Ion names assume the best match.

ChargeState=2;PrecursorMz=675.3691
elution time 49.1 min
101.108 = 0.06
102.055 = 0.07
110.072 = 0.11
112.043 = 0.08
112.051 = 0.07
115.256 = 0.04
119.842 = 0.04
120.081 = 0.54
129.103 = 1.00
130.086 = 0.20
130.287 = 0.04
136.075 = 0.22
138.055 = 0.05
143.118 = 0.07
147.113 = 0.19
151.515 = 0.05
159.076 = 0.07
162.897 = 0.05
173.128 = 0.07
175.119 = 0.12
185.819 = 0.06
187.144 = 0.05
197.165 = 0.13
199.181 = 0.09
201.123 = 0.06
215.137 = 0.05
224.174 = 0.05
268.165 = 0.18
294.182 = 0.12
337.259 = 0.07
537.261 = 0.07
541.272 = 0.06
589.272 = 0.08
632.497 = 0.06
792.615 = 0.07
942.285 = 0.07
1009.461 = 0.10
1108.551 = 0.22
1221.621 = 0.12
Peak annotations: 147.113 (y1+ +K), 294.182 (y2+ +F), 537.261 (y4+ +NE), 1108.551 (y9+), 1221.621 (y10+ +L), 129.103 (y1-H2O+), 130.086 (y1-NH3+), 224.174 (b2-H2O+), 337.259 (b3-H2O+), 101.108 (a1+), 102.055 (imm E), 120.081 (imm F)
Putative IDs:
1. KLIEELSNEFK 99%
Modifications: none; Elemental formula: C61H100N14O20; Theoretical neutral mass: 1348.7238 Da; Precursor error: -0.1 ppm; Bond coverage: 5 of 10; Protein match: Modulator of DNA gyrase (TPE_2007, S6A4J1); Residues the ladder does not order: I3-S7, N8-E9

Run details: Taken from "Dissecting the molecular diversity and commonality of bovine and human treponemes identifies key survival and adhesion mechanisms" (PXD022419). Sample details: organism: Treponema pedis; material: cell pellet. Proteins were digested with trypsin. Instrument: Q Exactive.